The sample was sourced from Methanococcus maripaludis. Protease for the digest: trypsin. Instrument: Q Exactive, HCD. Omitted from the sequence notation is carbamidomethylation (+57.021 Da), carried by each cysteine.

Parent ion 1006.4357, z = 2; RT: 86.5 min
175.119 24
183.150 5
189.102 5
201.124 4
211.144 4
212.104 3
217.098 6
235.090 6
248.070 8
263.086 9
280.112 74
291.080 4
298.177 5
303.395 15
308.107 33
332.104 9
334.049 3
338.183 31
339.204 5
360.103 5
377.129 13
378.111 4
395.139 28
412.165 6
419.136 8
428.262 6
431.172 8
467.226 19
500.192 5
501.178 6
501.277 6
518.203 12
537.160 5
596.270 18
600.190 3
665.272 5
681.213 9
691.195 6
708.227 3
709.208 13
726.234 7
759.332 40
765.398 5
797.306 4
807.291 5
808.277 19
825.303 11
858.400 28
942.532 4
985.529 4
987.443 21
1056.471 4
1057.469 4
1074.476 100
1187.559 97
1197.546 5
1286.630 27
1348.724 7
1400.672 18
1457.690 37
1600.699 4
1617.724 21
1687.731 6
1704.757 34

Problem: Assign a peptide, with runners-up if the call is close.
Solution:
  CFSCGNVISEVYEEYR (almost certain, 99%)

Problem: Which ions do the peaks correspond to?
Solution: 175.119: y1; 201.124: internal IS; 248.070: internal SC; 280.112: a2; 308.107: b2; 332.104: internal CGN; 338.183: y2; 377.129: b3-H2O; 395.139: b3; 419.136: internal SCGN; 431.172: internal CGNV; 467.226: y3; 537.160: b4-H2O; 596.270: y4; 708.227: b6-H2O; 709.208: b6-NH3; 726.234: b6; 759.332: y5; 797.306: a7; 807.291: b7-H2O; 808.277: b7-NH3; 825.303: b7; 858.400: y6; 987.443: y7; 1056.471: y8-H2O; 1057.469: y8-H2O iso1; 1074.476: y8; 1187.559: y9; 1286.630: y10; 1400.672: y11; 1457.690: y12; 1600.699: y13-NH3; 1617.724: y13; 1687.731: y14-NH3; 1704.757: y14

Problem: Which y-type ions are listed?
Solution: y1, y2, y3, y4, y5, y6, y7, y8, y9, y10, y11, y12, y13 and y14.

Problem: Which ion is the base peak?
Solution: The ion observed at m/z 1074.476 is y8. It represents the last 8 residues (SEVYEEYR), charge 1+.